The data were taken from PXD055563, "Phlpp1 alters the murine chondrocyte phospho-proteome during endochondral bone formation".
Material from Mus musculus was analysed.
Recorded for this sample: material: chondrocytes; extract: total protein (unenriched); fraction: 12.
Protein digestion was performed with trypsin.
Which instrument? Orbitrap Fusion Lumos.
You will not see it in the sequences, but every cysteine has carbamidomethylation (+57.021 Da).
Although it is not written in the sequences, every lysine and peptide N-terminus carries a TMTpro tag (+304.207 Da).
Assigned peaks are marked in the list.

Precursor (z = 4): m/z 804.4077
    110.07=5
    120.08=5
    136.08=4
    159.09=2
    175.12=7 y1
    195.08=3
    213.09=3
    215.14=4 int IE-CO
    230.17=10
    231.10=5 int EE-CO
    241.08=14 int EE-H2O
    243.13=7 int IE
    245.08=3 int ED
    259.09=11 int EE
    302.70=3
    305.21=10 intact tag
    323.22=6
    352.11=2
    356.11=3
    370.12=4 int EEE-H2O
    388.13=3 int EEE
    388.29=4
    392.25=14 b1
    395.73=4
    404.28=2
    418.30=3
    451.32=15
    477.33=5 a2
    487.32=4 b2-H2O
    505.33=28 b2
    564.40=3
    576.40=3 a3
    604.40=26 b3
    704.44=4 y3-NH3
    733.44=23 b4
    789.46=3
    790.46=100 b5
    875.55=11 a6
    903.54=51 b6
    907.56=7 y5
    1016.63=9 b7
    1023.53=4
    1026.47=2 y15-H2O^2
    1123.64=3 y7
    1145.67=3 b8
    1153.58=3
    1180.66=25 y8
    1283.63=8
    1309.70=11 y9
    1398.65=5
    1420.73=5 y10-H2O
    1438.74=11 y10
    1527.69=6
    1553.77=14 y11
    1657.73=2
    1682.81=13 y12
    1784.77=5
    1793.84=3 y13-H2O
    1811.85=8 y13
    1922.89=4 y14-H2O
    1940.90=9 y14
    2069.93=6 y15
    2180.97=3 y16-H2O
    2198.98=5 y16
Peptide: SIVEGIIEEEEEDEEGSESVNKR
Chance of being right: 0.99
Runners-up: nothing close
Modified residues: only the fixed ones
Precursor mass error: -0.1 ppm
Share of listed intensity explained: 81%
Cleavages seen: 18 of 22
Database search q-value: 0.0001
Protein: Protein phosphatase methylesterase 1 (Ppme1, Q8BVQ5)
Location: 249-271
Measured neutral mass: 3213.602 Da